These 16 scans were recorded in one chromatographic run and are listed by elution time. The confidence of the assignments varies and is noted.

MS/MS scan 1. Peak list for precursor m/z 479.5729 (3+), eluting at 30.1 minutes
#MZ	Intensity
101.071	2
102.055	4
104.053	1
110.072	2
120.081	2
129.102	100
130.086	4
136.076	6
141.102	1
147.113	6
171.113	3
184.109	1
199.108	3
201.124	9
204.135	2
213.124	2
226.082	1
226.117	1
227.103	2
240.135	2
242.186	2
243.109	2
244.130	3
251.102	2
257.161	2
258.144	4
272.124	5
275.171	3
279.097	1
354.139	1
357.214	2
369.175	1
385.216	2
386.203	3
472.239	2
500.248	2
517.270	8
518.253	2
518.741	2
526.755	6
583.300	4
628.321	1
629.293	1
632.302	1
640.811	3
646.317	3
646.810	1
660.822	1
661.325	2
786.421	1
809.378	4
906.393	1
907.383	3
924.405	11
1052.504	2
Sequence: [+57.0215]-VDLKDYENQQK, strong
Mods: carbamidomethylation on the N-terminus
Fragment matches: a1 (129.102); y7 (924.405); y4 (517.270); y8++ (526.755); y1 (147.113); immonium Y (136.076); b2 (272.124); y6 (809.378); y2-NH3 (258.144); y1-NH3 (130.086); y9++ (583.300); immonium E (102.055); a2 (244.130); y5 (646.317); y10++ (640.811); y7-NH3 (907.383); y2 (275.171); y3-NH3 (386.203); immonium Q (101.071); y2-H2O (257.161); y3-H2O (385.216); y8 (1052.504); internal DLKD (472.239); internal LK (242.186); internal NQ (243.109); a3 (357.214); y4-NH3 (500.248); internal DY-CO (251.102); y7-H2O (906.393); y10-NH3++ (632.302); y5-NH3 (629.293); internal DY (279.097)

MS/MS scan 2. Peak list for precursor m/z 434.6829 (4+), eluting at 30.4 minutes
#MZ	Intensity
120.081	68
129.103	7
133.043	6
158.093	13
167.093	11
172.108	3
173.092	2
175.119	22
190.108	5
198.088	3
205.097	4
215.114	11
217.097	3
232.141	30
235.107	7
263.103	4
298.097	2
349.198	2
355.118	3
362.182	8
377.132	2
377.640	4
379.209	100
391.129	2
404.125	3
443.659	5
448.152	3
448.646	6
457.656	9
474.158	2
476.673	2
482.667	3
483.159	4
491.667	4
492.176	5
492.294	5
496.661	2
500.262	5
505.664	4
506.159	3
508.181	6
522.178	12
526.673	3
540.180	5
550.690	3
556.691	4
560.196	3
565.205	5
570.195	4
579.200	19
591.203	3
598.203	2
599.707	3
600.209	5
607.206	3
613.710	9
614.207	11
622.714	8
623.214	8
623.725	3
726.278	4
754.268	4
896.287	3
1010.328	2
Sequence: FDC[+57.0215]HH[+57.0215]C[+57.0215]ENSLFGR, weak; else [+57.0215]-FDC[+57.0215]HHC[+57.0215]ENSLFGR, very weak; else FDC[+57.0215]H[+57.0215]HC[+57.0215]ENSLFGR, very weak
Same sequence; the site is what is uncertain.
Fragment matches for the leading candidate: y3 (379.209); immonium F (120.081); y2 (232.141); y1 (175.119); b8++ (579.200); y1-NH3 (158.093); b7++ (522.178); b9-NH3++ (614.207); y2-NH3 (215.114); b9-H2O++ (613.710); b6++ (457.656); b9++ (622.714); b9++ M+1 (623.214); y3-NH3 (362.182); a2 (235.107); immonium C(cam) (133.043); b6-H2O++ (448.646); y3++ (190.108); internal C[+57.0215]HH[+57.0215] (492.176); y4 (492.294); b8-H2O++ (570.195); b5 (754.268); b2 (263.103); a5 (726.278); internal FG (205.097); b5++ (377.640); b6-H2O (896.287); internal H[+57.0215]C[+57.0215] (355.118); internal DC[+57.0215]HH[+57.0215] (607.206); internal C[+57.0215]EN (404.125); b4 (560.196); internal H[+57.0215]C[+57.0215]EN (598.203); internal C[+57.0215]H (298.097)

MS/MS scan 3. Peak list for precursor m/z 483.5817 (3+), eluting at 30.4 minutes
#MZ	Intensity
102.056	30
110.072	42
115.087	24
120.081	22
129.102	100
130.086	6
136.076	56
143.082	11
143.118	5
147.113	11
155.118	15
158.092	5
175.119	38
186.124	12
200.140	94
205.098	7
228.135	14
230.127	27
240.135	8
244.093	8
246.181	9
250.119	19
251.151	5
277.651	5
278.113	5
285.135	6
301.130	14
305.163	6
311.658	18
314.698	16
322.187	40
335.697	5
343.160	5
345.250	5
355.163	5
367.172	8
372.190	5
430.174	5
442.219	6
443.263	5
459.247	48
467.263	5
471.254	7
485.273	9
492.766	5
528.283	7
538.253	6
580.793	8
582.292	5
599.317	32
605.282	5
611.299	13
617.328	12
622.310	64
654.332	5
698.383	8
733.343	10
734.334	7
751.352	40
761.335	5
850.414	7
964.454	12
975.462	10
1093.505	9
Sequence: [+57.0215]-GLKENVEYHFR, moderate
Fragment matches: a2 (200.140); y4 (622.310); immonium Y (136.076); y3 (459.247); immonium H (110.072); y2 (322.187); y5 (751.352); y1 (175.119); b5 (599.317); immonium E (102.056); y3++ (230.127); immonium F (120.081); y4++ (311.658); b2 (228.135); internal YH (301.130); y9++ (611.299); y5-H2O (733.343); b4 (485.273); y8 (1093.505); y5-H2O++ (367.172); b6 (698.383); internal EN (244.093); internal KENV (471.254); y6 (850.414); internal HF (285.135); y3-NH3 (442.219); y8-H2O++ (538.253); y2-NH3 (305.163); internal ENV (343.160); internal EYH (430.174); y4-NH3 (605.282); b4-H2O (467.263); b5-NH3 (582.292); internal KEN (372.190); y1-NH3 (158.092)

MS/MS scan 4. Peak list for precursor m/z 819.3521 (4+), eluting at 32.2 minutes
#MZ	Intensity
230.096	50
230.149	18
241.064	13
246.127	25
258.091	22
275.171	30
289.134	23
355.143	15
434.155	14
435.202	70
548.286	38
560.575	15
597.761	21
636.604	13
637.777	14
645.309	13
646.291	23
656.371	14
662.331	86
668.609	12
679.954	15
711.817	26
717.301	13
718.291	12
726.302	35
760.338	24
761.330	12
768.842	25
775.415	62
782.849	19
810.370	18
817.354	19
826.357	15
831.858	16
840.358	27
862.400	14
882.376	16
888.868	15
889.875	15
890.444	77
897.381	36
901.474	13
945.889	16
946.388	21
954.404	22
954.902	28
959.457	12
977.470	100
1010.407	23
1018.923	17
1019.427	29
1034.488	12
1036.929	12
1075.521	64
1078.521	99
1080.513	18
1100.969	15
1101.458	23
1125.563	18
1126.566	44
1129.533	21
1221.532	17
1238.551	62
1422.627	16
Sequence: C[+57.0215]PPGFTQHH[+57.0215]TAC[+57.0215]IDNNEC[+57.0215]TSDINLC[+57.0215]GAK, very weak; else C[+57.0215]PPGFTQH[+57.0215]HTAC[+57.0215]IDNNEC[+57.0215]TSDINLC[+57.0215]GAK, very weak
Same sequence; the site is what is uncertain.
Fragment matches for the leading candidate: y9 (977.470); y10 (1078.521); y6 (662.331); y8 (890.444); y4 (435.202); y11 (1238.551); y7 (775.415); a2 (230.096); y5 (548.286); b15++ (897.381); b12++ (726.302); y3 (275.171); y18-NH3++ (1019.427); b16++ M+1 (954.902); b14++ (840.358); b17-NH3++ (1010.407); b11++ (646.291); b2 (258.091); b16++ (954.404); b16-NH3++ M+1 (946.388); b13++ (782.849); y11-NH3 (1221.532); b17++ (1018.923); b16-NH3++ (945.889); b14+++ (560.575); b3 (355.143); b15-NH3++ (888.868); b11-NH3++ (637.777); b12-H2O++ (717.301); b16+++ (636.604); y6-NH3 (645.309); y9-H2O (959.457)

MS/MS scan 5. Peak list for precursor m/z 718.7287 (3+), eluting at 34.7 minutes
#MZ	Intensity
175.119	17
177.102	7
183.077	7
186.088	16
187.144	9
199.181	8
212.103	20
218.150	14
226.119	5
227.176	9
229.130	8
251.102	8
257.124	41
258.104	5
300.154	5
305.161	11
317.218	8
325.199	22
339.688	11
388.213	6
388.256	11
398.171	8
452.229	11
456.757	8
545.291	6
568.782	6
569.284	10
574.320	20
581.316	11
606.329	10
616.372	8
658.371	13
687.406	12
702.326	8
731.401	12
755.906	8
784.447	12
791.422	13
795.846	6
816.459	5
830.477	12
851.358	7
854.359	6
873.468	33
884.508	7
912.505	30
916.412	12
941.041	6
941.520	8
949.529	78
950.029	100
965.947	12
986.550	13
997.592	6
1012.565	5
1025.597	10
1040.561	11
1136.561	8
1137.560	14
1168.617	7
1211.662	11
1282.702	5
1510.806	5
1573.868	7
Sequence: [+57.0215]-AQPARPPPPAQLGEIGEAVAK, moderate
Fragment matches: y19++ M+1 (950.029); y19++ (949.529); b2 (257.124); y9 (873.468); internal PAR (325.199); y6 (574.320); y2 (218.150); y10 (986.550); y7 (687.406); b6++ (339.688); b5 (581.316); b10 (1040.561); y4 (388.256); a2 (229.130); y3 (317.218); y16 (1573.868); b11 (1168.617); b7++ (388.213); a10 (1012.565); y13 (1282.702); internal LGE (300.154)

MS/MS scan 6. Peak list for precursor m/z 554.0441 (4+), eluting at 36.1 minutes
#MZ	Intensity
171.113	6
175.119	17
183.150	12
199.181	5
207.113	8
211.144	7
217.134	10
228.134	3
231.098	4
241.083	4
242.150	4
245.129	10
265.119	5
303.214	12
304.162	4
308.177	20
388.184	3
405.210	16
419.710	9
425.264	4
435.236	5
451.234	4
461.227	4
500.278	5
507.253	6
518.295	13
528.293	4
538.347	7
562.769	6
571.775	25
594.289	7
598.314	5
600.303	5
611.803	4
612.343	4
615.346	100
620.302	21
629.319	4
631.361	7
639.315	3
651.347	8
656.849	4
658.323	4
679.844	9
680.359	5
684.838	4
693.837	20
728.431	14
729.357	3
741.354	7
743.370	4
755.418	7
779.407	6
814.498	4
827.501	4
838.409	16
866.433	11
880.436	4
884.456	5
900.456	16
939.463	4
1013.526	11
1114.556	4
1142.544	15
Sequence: [+57.0215]-RKGEVQEEEPFVLPLTER, moderate
Fragment matches: y5 (615.346); b9++ (571.775); b10++ (620.302); b11++ (693.837); y5++ (308.177); y1 (175.119); y3 (405.210); b9 (1142.544); y6 (728.431); y4 (518.295); internal LP-CO (183.150); internal PF-CO (217.134); internal PF (245.129); internal LP (211.144); b6 (755.418); b9-H2O++ (562.769); b8++ (507.253); b7 (884.456); b17+++ (680.359); y4-H2O (500.278); y2 (304.162); b12++ (743.370); y7 (827.501); b4 (528.293); a9 (1114.556); internal TE (231.098); y11-NH3++ (656.849); b11-H2O++ (684.838); internal VQ (228.134); y3-NH3 (388.184)

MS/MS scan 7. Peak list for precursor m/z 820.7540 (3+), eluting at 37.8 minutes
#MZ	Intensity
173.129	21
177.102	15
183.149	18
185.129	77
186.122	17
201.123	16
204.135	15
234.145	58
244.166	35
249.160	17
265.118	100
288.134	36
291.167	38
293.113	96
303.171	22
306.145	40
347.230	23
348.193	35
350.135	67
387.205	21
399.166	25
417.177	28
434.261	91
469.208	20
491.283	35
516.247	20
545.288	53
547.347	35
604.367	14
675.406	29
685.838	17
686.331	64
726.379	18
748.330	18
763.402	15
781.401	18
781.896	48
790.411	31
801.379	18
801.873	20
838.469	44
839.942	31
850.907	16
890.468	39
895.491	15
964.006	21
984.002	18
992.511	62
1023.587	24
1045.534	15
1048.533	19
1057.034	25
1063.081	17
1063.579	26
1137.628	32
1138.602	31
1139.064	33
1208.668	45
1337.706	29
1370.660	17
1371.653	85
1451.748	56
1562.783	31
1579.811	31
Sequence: AIYEGFTVQNEANK[+57.0215]YQISLSK, moderate
Fragment matches: internal YE-CO (265.118); internal YE (293.113); y4 (434.261); b2 (185.129); internal YEG (350.135); y17++ (992.511); y2 (234.145); y12 (1451.748); y13-NH3++ (781.896); y10 (1208.668); y7 (838.469); internal GFT (306.145); y15++ (890.468); internal GFT-H2O (288.134); y5 (547.347); b3 (348.193); y9 (1137.628); y14++ (839.942); y13 (1579.811); y13++ (790.411); y13-NH3 (1562.783); y11 (1337.706); y6 (675.406); y18++ (1057.034); y8 (1023.587); y3 (347.230); y16++ (964.006); internal TV-CO (173.129); b5-H2O (516.247); y12++ (726.379); y13-H2O++ (781.401); y17-NH3++ (984.002); internal TV (201.123)

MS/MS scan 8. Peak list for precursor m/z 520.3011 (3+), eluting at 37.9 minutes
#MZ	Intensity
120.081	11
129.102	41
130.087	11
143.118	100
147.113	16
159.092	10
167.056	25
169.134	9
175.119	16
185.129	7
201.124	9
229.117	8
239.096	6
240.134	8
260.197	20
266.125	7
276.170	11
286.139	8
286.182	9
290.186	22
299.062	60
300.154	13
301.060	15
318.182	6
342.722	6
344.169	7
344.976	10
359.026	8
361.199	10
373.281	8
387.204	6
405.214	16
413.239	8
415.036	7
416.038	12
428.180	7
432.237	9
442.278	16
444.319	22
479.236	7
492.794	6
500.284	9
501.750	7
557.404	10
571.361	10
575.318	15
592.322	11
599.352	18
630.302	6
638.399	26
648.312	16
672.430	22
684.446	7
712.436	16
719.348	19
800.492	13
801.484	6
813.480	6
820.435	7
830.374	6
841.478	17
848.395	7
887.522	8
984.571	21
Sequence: [+57.0215]-LFKEPSGADIALLK, moderate
Fragment matches: a1 (143.118); y1-H2O (129.102); a2 (290.186); y4 (444.319); y6 (672.430); y10 (984.571); y2 (260.197); y1 (147.113); internal FKE (405.214); b4 (575.318); internal ADI (300.154); y8 (800.492); immonium F (120.081); y1-NH3 (130.087); y5 (557.404); y3 (373.281); y9 (887.522); internal DIAL (413.239); b9++ (501.750); internal PSGAD (428.180); y10++ (492.794); b2 (318.182); internal FKE-H2O (387.204)

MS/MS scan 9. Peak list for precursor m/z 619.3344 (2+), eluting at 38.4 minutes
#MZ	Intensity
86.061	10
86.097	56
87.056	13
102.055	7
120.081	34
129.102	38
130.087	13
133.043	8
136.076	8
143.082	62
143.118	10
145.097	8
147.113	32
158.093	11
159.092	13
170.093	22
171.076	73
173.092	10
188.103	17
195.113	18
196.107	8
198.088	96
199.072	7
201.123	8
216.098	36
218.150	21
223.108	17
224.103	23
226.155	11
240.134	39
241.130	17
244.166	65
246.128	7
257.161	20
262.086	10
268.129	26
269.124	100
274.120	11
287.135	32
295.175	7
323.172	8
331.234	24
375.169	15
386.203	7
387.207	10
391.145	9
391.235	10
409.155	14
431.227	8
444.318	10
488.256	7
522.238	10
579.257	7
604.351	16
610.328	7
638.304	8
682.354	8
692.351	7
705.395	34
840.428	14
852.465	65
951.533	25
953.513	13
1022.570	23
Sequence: [+57.0215]-GTAVFTC[+57.0215]ILAK, moderate
Fragment matches: b3-H2O (269.124); b2-H2O (198.088); y7 (852.465); immonium L/I (86.097); y1-H2O (129.102); b2 (216.098); y6 (705.395); immonium F (120.081); b3 (287.135); y1 (147.113); y8 (951.533); y3 (331.234); y9 (1022.570); y2 (218.150); a2 (188.103); y5 (604.351); internal TC[+57.0215]I (375.169); internal FTC[+57.0215] (409.155); y1-NH3 (130.087); a1 (87.056); internal C[+57.0215]I (274.120); internal TA (173.092); y4 (444.318); internal FTC[+57.0215]I (522.238); internal C[+57.0215]IL (387.207); internal TC[+57.0215] (262.086); internal FTC[+57.0215]-H2O (391.145); y2-NH3 (201.123); immonium C(cam) (133.043); internal TA-CO (145.097); b4 (386.203); internal TC[+57.0215]IL (488.256); internal C[+57.0215]I-CO (246.128); parent-H2O++ (610.328)

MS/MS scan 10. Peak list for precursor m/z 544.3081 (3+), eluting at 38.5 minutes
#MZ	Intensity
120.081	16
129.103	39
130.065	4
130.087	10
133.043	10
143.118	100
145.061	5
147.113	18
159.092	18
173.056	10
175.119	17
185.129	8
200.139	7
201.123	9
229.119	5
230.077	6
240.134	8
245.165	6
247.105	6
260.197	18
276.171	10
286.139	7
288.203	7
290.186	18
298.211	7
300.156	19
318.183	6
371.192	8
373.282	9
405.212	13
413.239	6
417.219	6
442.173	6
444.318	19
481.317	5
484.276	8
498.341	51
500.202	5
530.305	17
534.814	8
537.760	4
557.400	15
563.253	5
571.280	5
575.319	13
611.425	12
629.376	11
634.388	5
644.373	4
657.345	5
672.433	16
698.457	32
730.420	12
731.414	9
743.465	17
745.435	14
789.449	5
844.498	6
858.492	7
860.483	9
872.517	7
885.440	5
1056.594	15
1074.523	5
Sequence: [+57.0215]-LFKEPSEADIALLK, moderate
Fragment matches: a1 (143.118); y1-H2O (129.103); y4 (444.318); internal ADI (300.156); y1 (147.113); a2 (290.186); y2 (260.197); y7 (743.465); immonium F (120.081); y6 (672.433); y10 (1056.594); y5 (557.400); b4 (575.319); internal FKE (405.212); y1-NH3 (130.087); y3 (373.282); internal ADIA (371.192); y8 (872.517); internal IAL (298.211); internal DIAL (413.239); b2 (318.183); internal PSEAD (500.202); b9 (1074.523); b9++ (537.760)

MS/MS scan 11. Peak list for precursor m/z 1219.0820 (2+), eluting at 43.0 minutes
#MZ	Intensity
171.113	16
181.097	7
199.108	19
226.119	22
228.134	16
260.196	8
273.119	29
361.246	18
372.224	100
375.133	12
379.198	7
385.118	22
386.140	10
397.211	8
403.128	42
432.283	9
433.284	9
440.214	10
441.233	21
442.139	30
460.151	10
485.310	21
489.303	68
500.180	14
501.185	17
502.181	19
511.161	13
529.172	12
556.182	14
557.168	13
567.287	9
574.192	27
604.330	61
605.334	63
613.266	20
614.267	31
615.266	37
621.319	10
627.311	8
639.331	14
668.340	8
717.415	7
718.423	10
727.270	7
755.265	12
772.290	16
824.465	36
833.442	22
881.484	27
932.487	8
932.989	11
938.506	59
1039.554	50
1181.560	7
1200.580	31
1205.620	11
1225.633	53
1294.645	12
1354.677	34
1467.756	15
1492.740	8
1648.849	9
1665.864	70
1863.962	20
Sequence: C[+39.9949]SATGNPTPTLEWTGGPGGQLPQK, moderate
Fragment matches: y3 (372.224); y16 (1665.864); y10 (938.506); y12 (1225.633); y11 (1039.554); b4 (403.128); y8 (824.465); y13 (1354.677); b5-H2O (442.139); internal TGN (273.119); b6 (574.192); y9 (881.484); y16++ (833.442); internal PQ (226.119); b4-H2O (385.118); internal PTLE (441.233); y4 (485.310); y18 (1863.962); internal PT (199.108); b8 (772.290); internal PT-CO (171.113); y14 (1467.756); internal PTPTLE (639.331); b6-H2O (556.182); b6-NH3 (557.168); b8-NH3 (755.265); a4 (375.133); y18++ M+1 (932.989); b5 (460.151); internal PTPT (397.211); internal PTLEW (627.311); y18++ (932.487); internal PT-H2O (181.097)

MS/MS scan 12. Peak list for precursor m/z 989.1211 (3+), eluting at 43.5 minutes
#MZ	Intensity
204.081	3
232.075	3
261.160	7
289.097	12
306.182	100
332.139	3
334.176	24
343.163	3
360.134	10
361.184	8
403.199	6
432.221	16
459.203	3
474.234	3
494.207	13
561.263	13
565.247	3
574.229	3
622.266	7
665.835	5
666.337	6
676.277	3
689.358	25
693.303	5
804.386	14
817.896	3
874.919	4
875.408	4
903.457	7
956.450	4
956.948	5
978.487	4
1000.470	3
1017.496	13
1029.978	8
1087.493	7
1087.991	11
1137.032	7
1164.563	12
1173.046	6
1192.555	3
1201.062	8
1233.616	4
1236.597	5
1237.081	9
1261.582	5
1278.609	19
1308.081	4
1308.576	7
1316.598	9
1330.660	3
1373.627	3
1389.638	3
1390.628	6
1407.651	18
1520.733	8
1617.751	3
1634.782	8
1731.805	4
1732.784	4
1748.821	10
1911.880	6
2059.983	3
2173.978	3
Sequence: [+57.0215]-YLC[+57.0215]AGAVDFYNNLENFNVDKEAGER, moderate
Fragment matches: a2 (306.182); y6 (689.358); b2 (334.176); y11 (1278.609); y12 (1407.651); y4 (432.221); y7 (804.386); y9 (1017.496); b3 (494.207); y5 (561.263); y10 (1164.563); internal C[+57.0215]AG (289.097); y18++ M+1 (1087.991); y15 (1748.821); internal C[+57.0215]AGA (360.134); y23++ (1316.598); y14 (1634.782); y3 (361.184); y21++ (1201.062); y17++ (1029.978); y13 (1520.733); y8 (903.457); y19++ (1137.032); y18++ (1087.493); y23-NH3++ M+1 (1308.576); b5 (622.266); y12-NH3 (1390.628); y16 (1911.880); y16++ M+1 (956.948); y11-NH3 (1261.582); b6 (693.303); y16++ (956.450); y15++ (874.919); y15-NH3 (1731.805); y23-NH3++ (1308.081); internal C[+57.0215]A-CO (204.081); y14++ (817.896); y21-NH3++ (1192.555); y12-H2O (1389.638); y14-NH3 (1617.751); internal C[+57.0215]A (232.075); y9-NH3 (1000.470); internal GAVD (343.163); b4 (565.247); y18 (2173.978)

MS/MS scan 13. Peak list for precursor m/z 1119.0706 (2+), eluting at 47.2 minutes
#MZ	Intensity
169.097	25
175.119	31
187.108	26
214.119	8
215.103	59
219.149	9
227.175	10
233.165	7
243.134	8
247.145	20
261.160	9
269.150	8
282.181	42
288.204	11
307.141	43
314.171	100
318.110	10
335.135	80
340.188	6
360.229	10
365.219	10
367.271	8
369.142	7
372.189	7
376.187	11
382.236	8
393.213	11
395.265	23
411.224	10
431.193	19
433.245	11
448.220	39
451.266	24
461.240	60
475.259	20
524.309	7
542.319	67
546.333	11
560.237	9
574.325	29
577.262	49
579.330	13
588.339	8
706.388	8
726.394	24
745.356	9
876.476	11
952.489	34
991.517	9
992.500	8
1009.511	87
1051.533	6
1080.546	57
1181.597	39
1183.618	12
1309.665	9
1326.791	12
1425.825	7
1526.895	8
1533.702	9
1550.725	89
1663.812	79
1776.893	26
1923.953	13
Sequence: DVVFLID[-18.0106]GSQTAGPEFQYIR, moderate; else DVVFLIDGS[-18.0106]QTAGPEFQYIR, very weak
Same sequence; the site is what is uncertain.
Fragment matches for the leading candidate: b3 (314.171); y14 (1550.725); y8 (1009.511); y15 (1663.812); b4 (461.240); b2 (215.103); y9 (1080.546); y10 (1181.597); y7 (952.489); y1 (175.119); b5 (574.325); a2 (187.108); y16 (1776.893); y5 (726.394); y3 (451.266); internal VF (247.145); internal GPEF (431.193); y4 (579.330); y17 (1923.953); a4 (433.245); a5 (546.333); y2 (288.204); internal LI (227.175); internal VFL (360.229); internal VF-CO (219.149); y11 (1309.665); internal FL (261.160); y14-NH3 (1533.702); internal FL-CO (233.165)

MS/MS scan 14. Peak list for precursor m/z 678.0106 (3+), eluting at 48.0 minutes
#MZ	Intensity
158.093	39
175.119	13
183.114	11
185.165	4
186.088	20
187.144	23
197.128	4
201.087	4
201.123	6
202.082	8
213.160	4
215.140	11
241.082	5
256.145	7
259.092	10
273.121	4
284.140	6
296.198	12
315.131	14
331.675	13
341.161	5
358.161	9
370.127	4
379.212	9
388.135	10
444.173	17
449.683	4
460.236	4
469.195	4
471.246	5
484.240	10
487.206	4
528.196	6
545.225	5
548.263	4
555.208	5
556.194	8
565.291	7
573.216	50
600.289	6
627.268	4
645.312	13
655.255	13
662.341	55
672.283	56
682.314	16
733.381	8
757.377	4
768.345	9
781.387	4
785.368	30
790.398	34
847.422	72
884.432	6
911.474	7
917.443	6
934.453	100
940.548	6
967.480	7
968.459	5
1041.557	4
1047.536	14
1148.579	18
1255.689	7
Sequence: [+57.0215]-GAEEEVLVTLSGGAPWGFR, moderate
Fragment matches: y9 (934.453); y8 (847.422); b6 (672.283); y5 (662.341); b5 (573.216); a2 (158.093); y7 (790.398); b7 (785.368); internal TL-CO (187.144); b2 (186.088); y11 (1148.579); b4 (444.173); b3 (315.131); y10 (1047.536); y5++ (331.675); y5-NH3 (645.312); y1 (175.119); internal TL (215.140); internal VT-H2O (183.114); internal EE (259.092); internal EEE (388.135); internal EEV (358.161); y3 (379.212); internal SGG (202.082); y6 (733.381); internal PW-CO (256.145); b9-H2O (967.480); y4 (565.291); b8 (884.432); internal VT (201.123); internal PW (284.140); internal EEVL (471.246); b5-H2O (555.208); internal EE-H2O (241.082); internal PWG (341.161); internal AE (201.087); internal TL-H2O (197.128); a7 (757.377); internal EEE-H2O (370.127); y4-NH3 (548.263); internal VL-CO (185.165); internal VL (213.160); internal SGGA (273.121); internal EEEV (487.206)

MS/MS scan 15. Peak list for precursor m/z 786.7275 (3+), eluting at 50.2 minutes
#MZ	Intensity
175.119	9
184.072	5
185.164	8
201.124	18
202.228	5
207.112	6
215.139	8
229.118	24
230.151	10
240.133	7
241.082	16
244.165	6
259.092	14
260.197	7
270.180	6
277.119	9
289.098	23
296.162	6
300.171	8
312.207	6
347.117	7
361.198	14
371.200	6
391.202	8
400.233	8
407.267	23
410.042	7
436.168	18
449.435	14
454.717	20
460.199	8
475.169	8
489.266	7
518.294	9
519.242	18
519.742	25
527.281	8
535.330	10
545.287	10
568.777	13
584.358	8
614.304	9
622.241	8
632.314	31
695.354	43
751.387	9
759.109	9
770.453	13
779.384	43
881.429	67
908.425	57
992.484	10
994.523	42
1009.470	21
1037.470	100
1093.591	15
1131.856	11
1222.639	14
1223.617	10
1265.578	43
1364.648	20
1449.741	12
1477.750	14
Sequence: [+57.0215]-RFPSSFEEVEVLWC[+57.0215]QFLK, moderate
Fragment matches: b8 (1037.470); y6 (881.429); b7 (908.425); b10 (1265.578); b6 (779.384); y5 (695.354); y7 (994.523); b5 (632.314); internal EV (229.118); y3 (407.267); internal C[+57.0215]Q (289.098); a8 (1009.470); b11 (1364.648); b7++ (454.717); b8++ (519.242); internal C[+57.0215]QF (436.168); internal EV-CO (201.124); internal EE-H2O (241.082); y8 (1093.591); internal EE (259.092); b2 (361.198); b12 (1477.750); y9 (1222.639); b9++ (568.777); a12 (1449.741); y4 (535.330); b4 (545.287); y4-NH3 (518.294); internal FE (277.119); a6 (751.387); b5-H2O (614.304); internal WC[+57.0215]QF (622.241); internal LWC[+57.0215] (460.199); b4-H2O (527.281); internal LW (300.171); internal WC[+57.0215] (347.117); y2 (260.197)

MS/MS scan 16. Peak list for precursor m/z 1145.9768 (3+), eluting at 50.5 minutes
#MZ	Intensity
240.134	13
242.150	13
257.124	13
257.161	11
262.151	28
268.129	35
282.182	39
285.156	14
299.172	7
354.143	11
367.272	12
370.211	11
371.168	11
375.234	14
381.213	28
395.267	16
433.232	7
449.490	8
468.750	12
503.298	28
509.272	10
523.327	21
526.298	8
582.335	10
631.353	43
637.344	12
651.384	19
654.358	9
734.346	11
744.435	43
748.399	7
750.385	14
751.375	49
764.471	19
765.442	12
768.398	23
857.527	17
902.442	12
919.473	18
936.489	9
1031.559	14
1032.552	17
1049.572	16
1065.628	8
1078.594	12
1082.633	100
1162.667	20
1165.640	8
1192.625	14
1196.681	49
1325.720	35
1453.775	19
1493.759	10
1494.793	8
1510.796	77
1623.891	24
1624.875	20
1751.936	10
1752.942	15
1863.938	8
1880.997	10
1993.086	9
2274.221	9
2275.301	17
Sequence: unknown

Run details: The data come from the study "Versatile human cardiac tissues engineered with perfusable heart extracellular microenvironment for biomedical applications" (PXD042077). Material from Sus scrofa domesticus was analysed. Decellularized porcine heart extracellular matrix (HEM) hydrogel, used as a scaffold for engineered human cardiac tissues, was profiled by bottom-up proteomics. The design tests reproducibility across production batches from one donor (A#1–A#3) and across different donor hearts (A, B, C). Porcine hearts decellularized and processed to ECM hydrogel; bottom-up proteomics digestion; LC-MS/MS on Q Exactive HF. The sample: material: decellularized heart extracellular matrix hydrogel. The digesting enzyme was trypsin. Instrument used: Q Exactive HF. Fragmentation used: HCD.